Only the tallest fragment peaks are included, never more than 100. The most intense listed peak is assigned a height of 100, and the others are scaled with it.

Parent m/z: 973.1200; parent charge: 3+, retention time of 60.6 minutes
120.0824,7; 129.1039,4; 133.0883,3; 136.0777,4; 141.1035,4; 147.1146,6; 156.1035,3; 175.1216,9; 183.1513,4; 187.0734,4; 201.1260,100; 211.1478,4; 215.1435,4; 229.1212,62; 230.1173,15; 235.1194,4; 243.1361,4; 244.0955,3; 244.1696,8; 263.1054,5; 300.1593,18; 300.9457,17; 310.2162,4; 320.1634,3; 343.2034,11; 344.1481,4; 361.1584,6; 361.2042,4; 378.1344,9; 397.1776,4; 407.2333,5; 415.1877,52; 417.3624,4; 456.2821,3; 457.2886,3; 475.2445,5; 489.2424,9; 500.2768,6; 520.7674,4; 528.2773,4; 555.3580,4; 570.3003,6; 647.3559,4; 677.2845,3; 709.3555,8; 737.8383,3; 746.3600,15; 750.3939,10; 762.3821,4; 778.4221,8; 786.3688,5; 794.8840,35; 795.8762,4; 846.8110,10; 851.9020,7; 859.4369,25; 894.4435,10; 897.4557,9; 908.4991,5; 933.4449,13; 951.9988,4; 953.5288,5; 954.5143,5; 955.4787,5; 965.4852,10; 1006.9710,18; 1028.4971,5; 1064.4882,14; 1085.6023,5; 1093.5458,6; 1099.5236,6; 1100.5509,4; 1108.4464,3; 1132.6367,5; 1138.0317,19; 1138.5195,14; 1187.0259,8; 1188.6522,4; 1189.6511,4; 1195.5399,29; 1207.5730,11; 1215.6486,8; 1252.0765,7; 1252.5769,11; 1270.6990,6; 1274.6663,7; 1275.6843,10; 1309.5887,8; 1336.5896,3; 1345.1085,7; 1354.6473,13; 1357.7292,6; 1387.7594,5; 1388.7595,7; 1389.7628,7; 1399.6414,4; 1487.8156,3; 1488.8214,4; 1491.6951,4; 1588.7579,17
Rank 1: DIADIDFDFYNPHFNQAGQSFNWR
Probability: 99%
Runners-up: none in contention
Modified residues: none
Theoretical neutral mass: 2916.2892 Da
Share of listed intensity explained: 61%
Bonds covered: 20 of 23
Precursor neutral mass: 2916.338 Da
Stretches of unproven order: D1-I2, G18-Q19, S20-F21
Peaks accounted for: {"y1": 175.1216, "y2": 361.2042, "y3": 475.2445, "y5": 709.3555, "y7": 894.4435, "y8": 965.4852, "y9": 1093.5458, "y10": 1207.5730, "y11": 1354.6473, "y12": 1491.6951, "y12²⁺": 746.3600, "y13": 1588.7579, "y13²⁺": 794.8840, "y14²⁺": 851.9020, "y15²⁺": 933.4449, "y16²⁺": 1006.9710, "y17²⁺": 1064.4882, "y18²⁺": 1138.0317, "y19²⁺": 1195.5399, "y20²⁺": 1252.0765, "y21²⁺": 1309.5887, "y22²⁺": 1345.1085, "b2": 229.1212, "b3": 300.1593, "b4": 415.1877, "b5": 528.2773, "y12-NH3²⁺": 737.8383, "y13-NH3²⁺": 786.3688, "y19-NH3²⁺": 1187.0259, "y22-NH3²⁺": 1336.5896, "b4-H2O": 397.1776, "a2": 201.1260, "a5": 500.2768, "int AD": 187.0734, "int DF": 263.1054, "int DID": 344.1481, "int DFD": 378.1344, "imm(F)": 120.0824, "imm(Y)": 136.0777, "y20²⁺ 13C": 1252.5769}

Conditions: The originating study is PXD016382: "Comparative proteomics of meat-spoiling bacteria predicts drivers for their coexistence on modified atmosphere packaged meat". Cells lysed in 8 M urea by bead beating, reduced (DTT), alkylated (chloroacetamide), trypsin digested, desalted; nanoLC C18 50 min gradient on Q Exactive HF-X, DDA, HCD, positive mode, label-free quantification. Experimental condition: material: bacterial cells; medium: meat simulation medium; time: exponential growth phase. Peptides were generated by digestion with trypsin. The measurements used Q Exactive HF-X as the mass spectrometer and HCD for fragmentation.